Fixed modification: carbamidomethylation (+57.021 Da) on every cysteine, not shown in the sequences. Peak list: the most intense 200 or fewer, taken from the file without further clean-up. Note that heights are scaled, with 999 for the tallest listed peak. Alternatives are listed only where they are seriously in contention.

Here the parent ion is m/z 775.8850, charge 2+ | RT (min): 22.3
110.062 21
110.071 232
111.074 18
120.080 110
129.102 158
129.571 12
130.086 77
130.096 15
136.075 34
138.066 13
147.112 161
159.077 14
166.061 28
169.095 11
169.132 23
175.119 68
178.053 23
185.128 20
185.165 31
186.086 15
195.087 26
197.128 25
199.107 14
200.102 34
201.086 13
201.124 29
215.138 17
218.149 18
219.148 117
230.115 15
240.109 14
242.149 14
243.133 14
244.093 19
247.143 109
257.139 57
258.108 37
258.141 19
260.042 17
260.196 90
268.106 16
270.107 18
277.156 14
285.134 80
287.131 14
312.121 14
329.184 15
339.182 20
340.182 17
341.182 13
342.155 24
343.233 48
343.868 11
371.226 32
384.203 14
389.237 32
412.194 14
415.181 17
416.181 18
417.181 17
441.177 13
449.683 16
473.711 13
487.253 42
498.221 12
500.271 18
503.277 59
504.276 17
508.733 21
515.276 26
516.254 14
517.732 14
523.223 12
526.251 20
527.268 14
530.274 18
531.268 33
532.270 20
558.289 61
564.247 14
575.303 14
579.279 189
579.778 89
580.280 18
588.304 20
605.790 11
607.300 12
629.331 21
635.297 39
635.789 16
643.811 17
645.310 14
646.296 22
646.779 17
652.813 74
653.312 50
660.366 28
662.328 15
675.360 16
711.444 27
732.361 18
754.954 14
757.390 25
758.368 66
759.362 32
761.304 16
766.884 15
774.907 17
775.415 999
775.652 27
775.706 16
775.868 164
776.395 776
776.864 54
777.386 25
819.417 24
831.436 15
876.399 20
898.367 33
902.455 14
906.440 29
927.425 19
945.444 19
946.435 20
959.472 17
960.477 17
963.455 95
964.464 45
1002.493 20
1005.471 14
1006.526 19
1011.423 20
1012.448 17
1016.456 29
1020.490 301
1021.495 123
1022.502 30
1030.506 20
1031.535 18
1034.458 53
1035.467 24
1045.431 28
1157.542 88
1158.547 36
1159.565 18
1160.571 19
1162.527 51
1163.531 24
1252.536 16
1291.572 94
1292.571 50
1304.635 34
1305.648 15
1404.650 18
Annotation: 110.07 [immonium H], 111.07 [immonium H iso1], 120.08 [immonium F], 129.10 [y1-H2O], 130.09 [y1-NH3], 147.11 [y1], 159.08 [internal-SA], 195.09 [internal-HG], 200.10 [internal-AQ], 215.14 [internal-EI-CO], 219.15 [a2], 230.12 [internal-QE-CO], 243.13 [internal-EI], 247.14 [b2], 257.14 [internal-FH-CO], 258.11 [internal-QE], 258.14 [internal-FH-CO iso1], 260.20 [y2], 285.13 [internal-FH], 342.16 [internal-FHG], 371.23 [y3-H2O], 384.20 [internal-VFH], 389.24 [y3], 500.27 [y4-NH3], 503.28 [a4], 504.28 [a4 iso1], 508.73 [b11-H2O 2+], 517.73 [b11 2+], 531.27 [b4], 532.27 [b4 iso1], 579.28 [y12 2+], 579.78 [y12 2+ iso1], 580.28 [y12 2+ iso2], 643.81 [y13-H2O 2+], 645.31 [b6], 646.30 [b13 2+], 652.81 [y13 2+], 653.31 [y13 2+ iso1], 675.36 [y6], 766.88 [prec-H2O 2+], 819.42 [y8], 876.40 [b9], 906.44 [y9], 945.44 [y10-H2O], 946.44 [y10-NH3], 963.46 [y10], 964.46 [y10 iso1], 1002.49 [y11-H2O], 1016.46 [b11-H2O], 1020.49 [y11], 1021.50 [y11 iso1], 1022.50 [y11 iso2], 1034.46 [b11], 1035.47 [b11 iso1], 1157.54 [y12], 1158.55 [y12 iso1], 1162.53 [b12], 1163.53 [b12 iso1], 1291.57 [b13], 1292.57 [b13 iso1], 1304.64 [y13], 1305.65 [y13 iso1], 1404.65 [b14]
Candidate: FVFHGGSGSSAQEIK (0.99)
Modified residues: none | Theoretical neutral mass: 1549.7525 Da | Mass error: +1.9 ppm | Bonds covered: 11 of 14 | Measured neutral mass: 1549.755 Da | Specificity: one end was not made by the enzyme | Residues the ladder does not order: F1-V2, G8-S9, S10-A11

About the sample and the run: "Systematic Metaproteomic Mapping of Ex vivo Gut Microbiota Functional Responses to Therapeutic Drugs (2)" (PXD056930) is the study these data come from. Sample conditions: organism: human gut metagenome; material: feces (ex vivo cultured gut microbiota). enzyme=trypsin. Note that the data were acquired on Orbitrap Exploris 480 with HCD fragmentation.